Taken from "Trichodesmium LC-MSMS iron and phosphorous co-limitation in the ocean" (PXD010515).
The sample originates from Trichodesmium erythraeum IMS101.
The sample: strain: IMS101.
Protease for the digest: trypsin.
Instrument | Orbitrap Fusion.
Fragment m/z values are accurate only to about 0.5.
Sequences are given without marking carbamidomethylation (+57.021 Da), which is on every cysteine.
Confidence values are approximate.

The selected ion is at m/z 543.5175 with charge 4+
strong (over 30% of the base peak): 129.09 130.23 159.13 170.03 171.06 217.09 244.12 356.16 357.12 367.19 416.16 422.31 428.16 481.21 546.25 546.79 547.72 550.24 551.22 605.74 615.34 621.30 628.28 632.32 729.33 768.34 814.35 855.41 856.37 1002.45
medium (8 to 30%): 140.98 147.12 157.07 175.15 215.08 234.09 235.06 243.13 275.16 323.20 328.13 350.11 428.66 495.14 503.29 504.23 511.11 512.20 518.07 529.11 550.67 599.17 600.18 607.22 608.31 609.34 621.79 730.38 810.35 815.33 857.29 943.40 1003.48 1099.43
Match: DGVKVEWEEPFSCSVFKK (99%)
Molecular formula: C99H147N23O30S
Error: +0.2 ppm
Bonds covered: 11 of 17
Protein's organism: Trichodesmium erythraeum
Order not shown by the fragments: D1-E6, S14-V15
Matched peaks: 147.12 y1 +K, 275.16 y2 +K, 422.31 y3 +F, 608.31 y5 +SV, 768.34 y6 +C, 855.41 y7 +S, 428.16 y7(2+), 1002.45 y8 +F, 1099.43 y9 +P, 550.24 y9(2+), 367.19 y9(3+), 628.28 b6, 814.35 b7 +W, 943.40 b8 +E, 129.09 y1-18, 503.29 y4-18, 504.23 y4-17, 481.21 b5-18, 244.12 a3, 159.13 Imm-W, 815.33 b7+i, 856.37 y7+i, 1003.48 y8+i